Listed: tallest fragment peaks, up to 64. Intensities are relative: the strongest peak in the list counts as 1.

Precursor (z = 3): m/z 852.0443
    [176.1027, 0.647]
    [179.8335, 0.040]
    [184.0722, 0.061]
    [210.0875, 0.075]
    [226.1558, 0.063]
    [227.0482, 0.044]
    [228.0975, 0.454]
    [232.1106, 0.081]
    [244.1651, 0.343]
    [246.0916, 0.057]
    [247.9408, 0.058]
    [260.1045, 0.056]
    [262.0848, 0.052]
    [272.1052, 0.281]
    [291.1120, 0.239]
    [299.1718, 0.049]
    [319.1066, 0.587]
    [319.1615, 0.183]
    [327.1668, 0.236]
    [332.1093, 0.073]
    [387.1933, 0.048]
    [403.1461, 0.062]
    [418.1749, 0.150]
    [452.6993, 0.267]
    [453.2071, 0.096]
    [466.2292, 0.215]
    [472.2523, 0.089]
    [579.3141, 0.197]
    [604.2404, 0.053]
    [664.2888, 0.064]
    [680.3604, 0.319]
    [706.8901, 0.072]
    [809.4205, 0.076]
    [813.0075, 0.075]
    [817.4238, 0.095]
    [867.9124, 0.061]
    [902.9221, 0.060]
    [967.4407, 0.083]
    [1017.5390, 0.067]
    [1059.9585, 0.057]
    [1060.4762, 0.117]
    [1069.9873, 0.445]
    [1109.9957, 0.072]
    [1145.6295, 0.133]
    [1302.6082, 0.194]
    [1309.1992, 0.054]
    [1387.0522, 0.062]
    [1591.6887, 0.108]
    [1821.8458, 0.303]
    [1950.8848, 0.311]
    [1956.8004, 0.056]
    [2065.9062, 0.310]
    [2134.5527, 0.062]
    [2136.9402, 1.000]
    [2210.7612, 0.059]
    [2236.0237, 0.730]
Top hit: (+57.02)-TC(+57.02)VADESAENC(+57.02)DKSLHTLFGDK
Confidence: fair, 80%
Competing matches: anything else - speculative, 20%
Observed mass: 2553.111 Da
Peak identities:
2136.9402	y19
2236.0237	y20
319.1066	b2
680.3604	y6
1950.8848	y17
2065.9062	y18
1821.8458	y16
291.1120	a2
466.2292	y4
579.3141	y5
319.1615	y3
418.1749	b3
1145.6295	y10
1060.4762	y19-NH3 2+
817.4238	y7
967.4407	y17-NH3 2+
232.1106	int(C(+57.02)V-CO)
332.1093	int(DES)
1109.9957	y20-NH3 2+
1017.5390	y9
403.1461	int(ADES)
867.9124	y15 2+
260.1045	int(C(+57.02)V)
604.2404	b5

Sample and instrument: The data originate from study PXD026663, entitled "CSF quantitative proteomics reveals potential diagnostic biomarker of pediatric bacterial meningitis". Sample: Homo sapiens. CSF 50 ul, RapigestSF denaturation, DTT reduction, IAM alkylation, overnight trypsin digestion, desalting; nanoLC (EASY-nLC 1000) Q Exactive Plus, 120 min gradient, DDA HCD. The sample: material: cerebrospinal fluid. Proteolytic enzyme: trypsin. Charge deconvolution was applied to those fragments whose charge was readable.